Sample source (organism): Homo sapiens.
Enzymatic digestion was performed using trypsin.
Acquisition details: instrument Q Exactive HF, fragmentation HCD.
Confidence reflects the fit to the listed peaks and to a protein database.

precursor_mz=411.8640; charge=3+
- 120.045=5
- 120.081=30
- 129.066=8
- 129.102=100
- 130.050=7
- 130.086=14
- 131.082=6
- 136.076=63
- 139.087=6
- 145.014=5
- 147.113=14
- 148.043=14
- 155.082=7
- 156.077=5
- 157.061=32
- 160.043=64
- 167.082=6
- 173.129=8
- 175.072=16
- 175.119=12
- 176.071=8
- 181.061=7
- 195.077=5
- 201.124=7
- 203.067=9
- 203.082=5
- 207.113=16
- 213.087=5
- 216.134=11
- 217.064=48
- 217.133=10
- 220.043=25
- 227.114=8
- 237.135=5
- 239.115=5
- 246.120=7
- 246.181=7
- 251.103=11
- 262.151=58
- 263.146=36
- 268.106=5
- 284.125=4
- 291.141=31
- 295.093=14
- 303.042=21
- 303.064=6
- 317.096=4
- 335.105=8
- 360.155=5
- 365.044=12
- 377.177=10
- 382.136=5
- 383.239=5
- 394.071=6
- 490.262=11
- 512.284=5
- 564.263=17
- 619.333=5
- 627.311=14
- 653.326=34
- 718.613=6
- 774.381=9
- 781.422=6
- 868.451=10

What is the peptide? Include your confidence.
SDYSKYLDSR, probability 99%

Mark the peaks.
136.076 is Imm-Y | 175.072 is a2 | 175.119 is y1 | 203.067 is b2 | 262.151 is y2 | 360.155 is y3-NH3 | 377.177 is y3 | 490.262 is y4 | 653.326 is y5 | 781.422 is y6 | 868.451 is y7

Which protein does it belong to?
Pro-glucagon (GCG, P01275), residues 60 to 69.

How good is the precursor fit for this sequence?
The mass error is +2.3 ppm, as the calculated m/z is 411.8631.